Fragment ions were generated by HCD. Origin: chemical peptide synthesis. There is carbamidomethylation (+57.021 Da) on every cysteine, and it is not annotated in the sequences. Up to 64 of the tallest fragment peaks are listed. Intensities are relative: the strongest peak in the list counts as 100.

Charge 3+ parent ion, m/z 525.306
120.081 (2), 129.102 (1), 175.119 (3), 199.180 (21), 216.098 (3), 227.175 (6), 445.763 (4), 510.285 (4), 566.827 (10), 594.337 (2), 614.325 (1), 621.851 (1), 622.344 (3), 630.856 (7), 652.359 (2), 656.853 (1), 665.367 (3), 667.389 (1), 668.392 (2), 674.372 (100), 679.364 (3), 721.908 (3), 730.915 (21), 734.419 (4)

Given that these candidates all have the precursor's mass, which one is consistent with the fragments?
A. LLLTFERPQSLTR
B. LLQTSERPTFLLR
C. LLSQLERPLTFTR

LLSQLERPLTFTR (C). The counts of b and y ions that match are 4 for A, 4 for B and 9 for C.

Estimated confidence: high
Fragment ions: 120.081 -> F immonium; 175.119 -> y1; 199.180 -> a2; 216.098 -> internal SQ; 227.175 -> b2; 445.763 -> y7++; 510.285 -> y8++; 566.827 -> y9++; 621.851 -> y10-H2O++; 622.344 -> y10-NH3++; 630.856 -> y10++; 665.367 -> y11-H2O++; 674.372 -> y11++; 721.908 -> y12-H2O++; 730.915 -> y12++; 734.419 -> y6